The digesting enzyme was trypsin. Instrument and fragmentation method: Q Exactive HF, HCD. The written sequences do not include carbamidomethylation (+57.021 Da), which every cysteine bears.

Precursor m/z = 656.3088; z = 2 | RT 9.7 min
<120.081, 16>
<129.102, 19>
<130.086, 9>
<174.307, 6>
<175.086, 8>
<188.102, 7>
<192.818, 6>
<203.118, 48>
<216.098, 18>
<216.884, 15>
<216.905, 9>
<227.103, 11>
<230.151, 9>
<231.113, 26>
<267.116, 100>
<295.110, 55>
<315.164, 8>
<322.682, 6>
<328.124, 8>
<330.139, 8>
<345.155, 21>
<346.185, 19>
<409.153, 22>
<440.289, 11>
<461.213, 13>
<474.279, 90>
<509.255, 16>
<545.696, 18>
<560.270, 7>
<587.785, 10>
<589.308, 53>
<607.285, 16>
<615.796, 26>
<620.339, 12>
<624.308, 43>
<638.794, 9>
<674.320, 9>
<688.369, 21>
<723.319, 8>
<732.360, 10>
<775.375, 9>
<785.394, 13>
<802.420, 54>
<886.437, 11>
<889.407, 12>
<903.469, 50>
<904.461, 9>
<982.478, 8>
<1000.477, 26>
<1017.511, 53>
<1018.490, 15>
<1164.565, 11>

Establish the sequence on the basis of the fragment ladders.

The precursor at m/z 656.3088, charge 2+, has a neutral mass of 1310.603 Da.

Starting from water plus a proton (19.018), the y series reads from the C-terminus:
y? 474.279: +455.261 = an unread stretch
y? 589.308: +115.029 = D
y? 688.369: +99.061 = V
y? 802.420: +114.051 = N
y? 903.469: +101.049 = T
y? 1017.511: +114.042 = N
y? 1164.565: +147.054 = F
From the last y ion to the whole peptide (MH+): 147.05 = M(+15.99)

Stepping through the b ions from the N-terminus, beginning from a proton (1.007):
b2 295.110: +294.103 = possibly F + M(+15.99), or M + Y (order not shown)
b3 409.153: +114.043 = N
b? 723.319: +314.166 = possibly K + W (order not shown)

From these steps alone: M(ox)FNTNVD<455.261>.

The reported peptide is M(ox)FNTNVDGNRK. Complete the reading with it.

455.261 = GNRK (calculated 455.260)
Calculated mass 1310.604 Da; observed 1310.603 Da.

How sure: 99%
Ion assignments:
  474.279 y4
  589.308 y5
  688.369 y6
  802.420 y7
  903.469 y8
  1017.511 y9
  509.255 y9(2+)
  1164.565 y10
  295.110 b2
  409.153 b3
  723.319 b6
  129.102 y1-H2O
  130.086 y1-NH3
  785.394 y7-NH3
  886.437 y8-NH3
  1000.477 y9-NH3
  231.113 b2-CH4SO
  345.155 b3-CH4SO
  267.116 a2
  624.308 precursor-CH4SO(2+)
  188.102 int NT-CO
  216.098 int NT
  315.164 int TNV
  330.139 int NTN
  120.081 imm(F)